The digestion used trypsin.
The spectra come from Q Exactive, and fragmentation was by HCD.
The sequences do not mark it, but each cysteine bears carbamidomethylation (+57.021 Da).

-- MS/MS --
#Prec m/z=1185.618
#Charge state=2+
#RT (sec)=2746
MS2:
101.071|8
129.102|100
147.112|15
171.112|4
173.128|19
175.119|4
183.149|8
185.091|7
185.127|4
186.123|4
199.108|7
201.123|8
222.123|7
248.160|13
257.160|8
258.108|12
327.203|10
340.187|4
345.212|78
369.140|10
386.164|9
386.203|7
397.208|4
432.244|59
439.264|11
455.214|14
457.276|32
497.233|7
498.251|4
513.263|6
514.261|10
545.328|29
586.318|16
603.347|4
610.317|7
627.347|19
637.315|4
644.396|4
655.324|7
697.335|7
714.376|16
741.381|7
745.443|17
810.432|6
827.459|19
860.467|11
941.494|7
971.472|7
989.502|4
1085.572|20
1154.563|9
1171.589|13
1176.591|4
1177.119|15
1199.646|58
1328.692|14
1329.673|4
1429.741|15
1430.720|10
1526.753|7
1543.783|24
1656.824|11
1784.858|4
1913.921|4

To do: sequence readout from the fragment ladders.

For precursor m/z 1185.618 and charge 2+: neutral mass 2369.221 Da.

We read the y series from the C-terminus, starting from water plus a proton (19.018):
y1 147.112: +128.094 = K
y2 248.160: +101.048 = T
y3 345.212: +97.052 = P
y4 432.244: +87.032 = S
y5 545.328: +113.084 = L/I
y6 644.396: +99.068 = V
y7 745.443: +101.047 = T
y8 860.467: +115.024 = D
y ion 1199.646: +339.179 = a gap of unknown composition
y ion 1328.692: +129.046 = E
y ion 1429.741: +101.049 = T
y ion 1543.783: +114.042 = N
Last y -> MH+ (whole peptide): 826.45 = a gap of unknown composition

b ladder, starting at 1.007 for a proton, read from the N-terminus:
b2 201.123: +200.116 = possibly L/I + S, or T + V (order not shown)
b4 457.276: +256.153 = possibly K + Q (order not shown)
b5 586.318: +129.042 = E
b6 714.376: +128.058 = Q
b7 827.459: +113.083 = L/I
b8 941.494: +114.035 = N
b10 1171.589: +230.095 = possibly E + T, or M + V (order not shown)

Combined: {200.116}{256.153}EQLNTE{339.179}DTVLSPTK. These steps give only the mass of each gap. Each L may be isoleucine.

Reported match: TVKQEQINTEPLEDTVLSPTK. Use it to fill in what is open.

TV weighs 200.116, for the gap of 200.116.
KQ weighs 256.154, for the gap of 256.153.
PLE weighs 339.179, for the gap of 339.179.
Calculated mass 2369.233 Da; observed 2369.221 Da.

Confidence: secure, 99%
Assigned peaks:
147.112 y1
248.160 y2
345.212 y3
432.244 y4
545.328 y5
644.396 y6
745.443 y7
860.467 y8
1199.646 y11
1328.692 y12
1429.741 y13
1543.783 y14
1085.572 y19++
201.123 b2
457.276 b4
586.318 b5
714.376 b6
827.459 b7
941.494 b8
1171.589 b10
129.102 y1-H2O
327.203 y3-H2O
1526.753 y14-NH3
439.264 b4-H2O
810.432 b7-NH3
1154.563 b10-NH3
173.128 a2
171.112 internal-PT-CO
185.091 internal-SP
199.108 internal-PT
257.160 internal-KQ
258.108 internal-QE
340.187 internal-EPL
386.164 internal-QEQ
386.203 internal-KQE
455.214 internal-PLED
514.261 internal-KQEQ
655.324 internal-PLEDTV
101.071 imm. Q